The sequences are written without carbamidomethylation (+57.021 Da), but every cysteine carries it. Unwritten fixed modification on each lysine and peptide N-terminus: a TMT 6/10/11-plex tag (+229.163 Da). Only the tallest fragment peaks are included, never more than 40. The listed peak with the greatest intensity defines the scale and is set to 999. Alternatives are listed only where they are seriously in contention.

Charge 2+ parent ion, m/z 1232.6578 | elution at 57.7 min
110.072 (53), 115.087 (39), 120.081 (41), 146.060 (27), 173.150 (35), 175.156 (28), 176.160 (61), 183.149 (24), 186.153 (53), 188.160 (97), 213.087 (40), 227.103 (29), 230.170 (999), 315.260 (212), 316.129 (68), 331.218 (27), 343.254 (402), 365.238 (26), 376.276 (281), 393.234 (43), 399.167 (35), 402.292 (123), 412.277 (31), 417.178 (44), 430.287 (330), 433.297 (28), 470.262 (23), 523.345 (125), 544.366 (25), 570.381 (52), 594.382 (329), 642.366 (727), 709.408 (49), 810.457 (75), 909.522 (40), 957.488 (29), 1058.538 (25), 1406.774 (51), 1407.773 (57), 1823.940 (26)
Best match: LSPDPW[Dioxidation]TPETGLVTDAFK
Confidence: good
Molecular formula: C107[13C]8H176N22[15N]2O35 | Intensity explained: 86% | Bond coverage: 11 of 17 | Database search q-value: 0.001 | Protein: Fatty acid CoA ligase Acsl3 (Acsl3, Q9CZW4) | Residues: 682-699 | Taxon: Mus musculus | Observed mass: 2463.301 Da
Fragment assignments:
  120.081 imm F
  213.087 int(PD)
  227.103 int(PE)
  230.170 tag ion
  315.260 a1
  316.129 int(PW[Dioxidation])
  343.254 b1
  376.276 y1
  399.167 int(PW[Dioxidation]T-H2O)
  402.292 a2
  412.277 b2-H2O
  417.178 int(PW[Dioxidation]T)
  430.287 b2
  523.345 y2
  594.382 y3
  642.366 b4
  709.408 y4
  810.457 y5
  909.522 y6
  957.488 b6
  1058.538 b7
  1406.774 y11
  1407.773 y11 M+1

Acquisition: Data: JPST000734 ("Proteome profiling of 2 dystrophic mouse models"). The origin of the sample is Mus musculus. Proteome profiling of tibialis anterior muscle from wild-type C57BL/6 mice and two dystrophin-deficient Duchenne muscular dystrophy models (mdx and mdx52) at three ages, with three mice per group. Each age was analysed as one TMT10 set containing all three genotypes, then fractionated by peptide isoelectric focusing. Proteins were cut into peptides with trypsin. Instrument: Q Exactive; fragmentation: HCD.